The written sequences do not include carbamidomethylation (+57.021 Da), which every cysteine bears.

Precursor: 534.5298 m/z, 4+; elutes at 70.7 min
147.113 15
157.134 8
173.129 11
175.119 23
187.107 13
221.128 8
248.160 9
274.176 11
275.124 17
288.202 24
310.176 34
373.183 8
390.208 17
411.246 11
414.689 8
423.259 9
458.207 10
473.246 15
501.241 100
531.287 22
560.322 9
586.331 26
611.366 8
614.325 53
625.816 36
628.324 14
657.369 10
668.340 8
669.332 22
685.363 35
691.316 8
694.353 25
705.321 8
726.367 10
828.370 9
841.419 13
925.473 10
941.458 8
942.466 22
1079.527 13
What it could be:
1. DRTQIALSPNNHEVHIYK	99%
PTMs: none
Formula: C93H147N29O29
Intensity explained: 54%
Bonds covered: 10 of 17
Observed mass: 2134.090 Da
Residues whose order the peaks leave open: D1-T3, P9-V14
Fragment assignments:
501.241  b4
614.325  b5
625.816  y10^2
685.363  b6
310.176  y2
586.331  a5
669.332  y11^2
473.246  a4
147.113  y1
657.369  a6
560.322  y4
423.259  y3
668.340  b6-NH3
691.316  PNNHEV internal
373.183  b3

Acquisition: Taxon: Mus musculus. Sample details: material: whole brain lysate immunoprecipitate; treatment: anti-Gαo IP, GTPγS; dose: 100 µM nucleotide; extract: gel plug in-gel tryptic digest. Protein digestion was performed with trypsin. Source instrument: Q Exactive Plus.